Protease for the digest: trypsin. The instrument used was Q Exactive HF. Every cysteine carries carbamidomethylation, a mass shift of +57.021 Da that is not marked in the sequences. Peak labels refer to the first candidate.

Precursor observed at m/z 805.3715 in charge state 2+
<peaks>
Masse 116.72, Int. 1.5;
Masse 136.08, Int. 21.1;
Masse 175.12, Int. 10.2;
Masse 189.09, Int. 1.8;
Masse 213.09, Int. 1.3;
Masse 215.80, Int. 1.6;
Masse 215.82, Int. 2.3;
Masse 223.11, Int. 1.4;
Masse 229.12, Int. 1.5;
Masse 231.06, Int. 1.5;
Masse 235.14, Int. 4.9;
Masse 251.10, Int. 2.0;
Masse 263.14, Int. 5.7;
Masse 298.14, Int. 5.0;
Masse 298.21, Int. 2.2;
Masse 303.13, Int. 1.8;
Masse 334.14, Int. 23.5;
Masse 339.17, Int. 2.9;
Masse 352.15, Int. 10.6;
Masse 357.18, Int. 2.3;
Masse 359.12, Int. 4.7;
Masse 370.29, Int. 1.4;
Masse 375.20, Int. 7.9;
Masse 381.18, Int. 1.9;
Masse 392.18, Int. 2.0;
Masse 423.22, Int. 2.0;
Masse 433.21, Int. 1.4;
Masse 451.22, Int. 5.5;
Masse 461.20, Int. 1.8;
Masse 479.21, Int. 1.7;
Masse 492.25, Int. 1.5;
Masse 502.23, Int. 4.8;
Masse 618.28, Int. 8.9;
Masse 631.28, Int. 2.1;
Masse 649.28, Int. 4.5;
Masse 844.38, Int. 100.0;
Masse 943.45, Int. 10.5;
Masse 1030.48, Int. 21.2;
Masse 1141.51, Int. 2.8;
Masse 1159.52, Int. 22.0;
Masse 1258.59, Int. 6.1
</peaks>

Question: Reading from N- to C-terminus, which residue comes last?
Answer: Arginine (R)

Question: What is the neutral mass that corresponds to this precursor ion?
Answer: That works out to 1608.728 Da: (m/z − 1.00728) × 2.

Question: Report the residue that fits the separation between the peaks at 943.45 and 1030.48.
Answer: Gap: 87.03 | Match: serine (S) | Residue mass: 87.03

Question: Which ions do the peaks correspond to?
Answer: 175.12 -> y1 | 375.20 -> y3 | 618.28 -> y6 | 844.38 -> y8 | 943.45 -> y9 | 1030.48 -> y10 | 1159.52 -> y11 | 1258.59 -> y12 | 189.09 -> b2 | 352.15 -> b3 | 451.22 -> b4 | 1141.51 -> y11-H2O | 334.14 -> b3-H2O | 433.21 -> b4-H2O | 649.28 -> b6-H2O | 423.22 -> a4 | 223.11 -> internal SY-CO | 229.12 -> internal VE | 235.14 -> internal YV-CO | 251.10 -> internal SY | 263.14 -> internal YV | 392.18 -> internal YVE | 479.21 -> internal SYVE | 136.08 -> immonium Y

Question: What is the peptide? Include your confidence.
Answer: TSYVESVPEGADAER 0.99

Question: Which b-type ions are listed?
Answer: b2, b3 and b4.

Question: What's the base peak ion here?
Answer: You are looking at y8 at m/z 844.38, which corresponds to the last 8 residues (PEGADAER), charge 1+.

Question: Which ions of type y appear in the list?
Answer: y1, y3, y6, y8, y9, y10, y11 and y12.